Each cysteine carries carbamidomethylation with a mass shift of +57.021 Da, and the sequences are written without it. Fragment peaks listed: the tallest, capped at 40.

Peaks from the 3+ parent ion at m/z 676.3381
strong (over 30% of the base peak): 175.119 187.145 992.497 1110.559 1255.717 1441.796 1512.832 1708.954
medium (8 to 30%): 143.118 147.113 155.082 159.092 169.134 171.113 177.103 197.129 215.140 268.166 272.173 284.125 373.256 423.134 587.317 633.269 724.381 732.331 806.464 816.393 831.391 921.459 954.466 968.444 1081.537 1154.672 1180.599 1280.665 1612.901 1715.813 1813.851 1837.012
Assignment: TLPGEWYVIHTYAGYEK (0.90)
Modifications: none
Formula: C97H135N21O27
Theoretical neutral mass: 2025.9836 Da
Explained intensity: 29%
Bond coverage: 7 of 16
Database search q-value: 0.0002
Taxon: Streptomyces rimosus
Precursor neutral mass: 2025.992 Da
Order not fixed by the main ion series: T1-L2, G4-Y7, T11-E16
What each peak is: [(147.113, "y(1)"), (159.092, "imm W"), (187.145, "a(2)"), (197.129, "b(2)-H2O"), (215.140, "b(2)"), (268.166, "LPG internal"), (284.125, "PGE internal"), (633.269, "PGEWY internal"), (831.391, "y(7)"), (954.466, "y(16)-H2O²⁺"), (968.444, "y(8)"), (1081.537, "y(9)"), (1180.599, "y(10)"), (1715.813, "y(14)")]

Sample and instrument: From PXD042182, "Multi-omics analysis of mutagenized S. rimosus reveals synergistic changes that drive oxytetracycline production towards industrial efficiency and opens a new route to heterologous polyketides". Biological source: Streptomyces rimosus subsp. rimosus. Glass-bead lysis in ammonium bicarbonate, trifluoroethanol, DTT/iodoacetamide, trypsin digestion, SepPak cleanup; nanoLC C18 67 min gradient on Q Exactive Plus, data-dependent top 10 HCD; MaxQuant label-free quantification. The sample: material: cells. Cleavage enzyme: trypsin. Processing: isotope clusters collapsed and converted to charge 1; other peaks left as measured.